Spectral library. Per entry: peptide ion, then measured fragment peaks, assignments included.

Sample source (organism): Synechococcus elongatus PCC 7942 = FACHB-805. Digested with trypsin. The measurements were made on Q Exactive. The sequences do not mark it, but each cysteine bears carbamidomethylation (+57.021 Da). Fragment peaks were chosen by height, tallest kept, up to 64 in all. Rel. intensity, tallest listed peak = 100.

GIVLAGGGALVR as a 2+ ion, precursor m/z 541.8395
BEGIN PEAKS
700.409:100.0 <y8>,
629.372:87.3 <y7>,
171.113:79.8 <b2>,
143.118:71.9 <a2>,
270.181:59.7 <b3>,
813.493:44.4 <y9>,
185.165:40.2 <int(IV-CO)>,
175.119:37.2 <y1>,
213.160:29.3 <int(IV)>,
225.160:17.6,
242.150:15.6 <int(LAG)>,
572.351:12.6 <y6>,
157.134:12.2 <int(LA-CO)>,
185.128:11.3 <int(LA)>,
912.566:10.8 <y10>,
243.109:9.6 <int(AGGG)>,
356.193:9.2,
296.197:8.7,
120.081:8.4,
341.218:8.0 <int(VLAG)>,
257.160:7.6 <y2-NH3>,
284.196:7.4 <int(VLA)>,
183.149:7.1,
197.128:6.9,
328.198:6.6,
686.347:6.6,
693.404:6.0,
314.146:5.8,
547.266:5.7,
515.330:5.6 <y5>,
427.230:5.4,
327.239:5.4,
757.402:5.4,
370.245:5.2 <y3-NH3>,
383.265:4.8 <b4>,
399.234:4.7,
110.072:4.7,
299.171:4.6 <int(LAGG)>,
159.076:4.6,
129.102:4.4,
215.114:4.3,
557.304:4.1,
187.107:4.1,
158.092:4.0 <y1-NH3>,
199.180:4.0,
239.175:3.9,
186.087:3.9 <int(AGG)>,
313.223:3.8,
169.134:3.8,
159.113:3.6,
112.087:3.6 <imm R-NH3>,
799.431:3.5,
215.138:3.4,
370.171:3.3,
211.144:3.3,
201.087:3.2,
354.275:3.1,
382.209:3.0,
387.272:3.0 <y3>,
281.222:2.9,
612.346:2.9 <y7-NH3>,
274.187:2.9 <y2>,
379.205:2.8,
214.155:2.7
END PEAKS
Estimated confidence: high, 99%